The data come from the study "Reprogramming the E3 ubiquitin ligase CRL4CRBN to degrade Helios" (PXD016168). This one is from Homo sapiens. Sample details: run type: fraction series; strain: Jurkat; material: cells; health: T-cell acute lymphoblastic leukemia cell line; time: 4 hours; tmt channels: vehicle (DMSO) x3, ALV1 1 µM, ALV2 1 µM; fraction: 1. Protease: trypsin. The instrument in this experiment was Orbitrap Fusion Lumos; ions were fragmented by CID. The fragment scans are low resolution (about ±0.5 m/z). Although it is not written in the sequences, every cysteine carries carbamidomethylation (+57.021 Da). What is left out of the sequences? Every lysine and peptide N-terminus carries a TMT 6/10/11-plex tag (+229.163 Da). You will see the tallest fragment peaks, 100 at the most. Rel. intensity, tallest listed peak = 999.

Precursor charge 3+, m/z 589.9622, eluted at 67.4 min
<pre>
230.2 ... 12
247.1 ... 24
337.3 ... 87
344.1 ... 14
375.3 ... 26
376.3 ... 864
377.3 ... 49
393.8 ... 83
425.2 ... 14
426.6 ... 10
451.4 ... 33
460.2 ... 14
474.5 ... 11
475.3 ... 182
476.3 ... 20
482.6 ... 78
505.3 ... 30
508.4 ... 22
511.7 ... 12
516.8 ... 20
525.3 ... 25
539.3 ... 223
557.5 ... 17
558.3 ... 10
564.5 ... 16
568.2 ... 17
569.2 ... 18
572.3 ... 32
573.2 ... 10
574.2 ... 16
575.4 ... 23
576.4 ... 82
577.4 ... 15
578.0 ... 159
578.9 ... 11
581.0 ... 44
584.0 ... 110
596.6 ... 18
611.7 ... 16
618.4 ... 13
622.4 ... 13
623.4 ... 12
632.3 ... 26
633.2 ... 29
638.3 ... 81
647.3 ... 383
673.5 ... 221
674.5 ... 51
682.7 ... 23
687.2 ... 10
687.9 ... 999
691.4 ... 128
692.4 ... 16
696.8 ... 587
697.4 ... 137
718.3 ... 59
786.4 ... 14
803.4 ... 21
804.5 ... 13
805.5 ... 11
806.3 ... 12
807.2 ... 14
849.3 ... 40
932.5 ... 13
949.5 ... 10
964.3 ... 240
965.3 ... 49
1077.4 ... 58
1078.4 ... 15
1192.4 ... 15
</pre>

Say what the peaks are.
376.3 = y(1) +K | 475.3 = y(2) +V | 576.4 = y(3) +T | 691.4 = y(4) +D | 718.3 = b(4) | 849.3 = b(5) +M | 964.3 = b(6) +D | 482.6 = b(6)++ | 1077.4 = b(7) +I | 539.3 = b(7)++ | 1192.4 = b(8) +D | 647.3 = b(9)++ +T | 696.8 = b(10)++ +V | 673.5 = y(4)-H2O | 393.8 = y(5)-H2O++ | 451.4 = y(6)-H2O++ | 638.3 = b(9)-H2O++ | 687.9 = b(10)-H2O++ | 584.0 = precursor-H2O+++ | 377.3 = y(1) isotope | 476.3 = y(2) isotope | 577.4 = y(3) isotope | 674.5 = y(4)-H2O isotope | 692.4 = y(4) isotope | 965.3 = b(6) isotope | 1078.4 = b(7) isotope

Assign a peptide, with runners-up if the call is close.
DDEEMDIDTVK (confidence 0.99)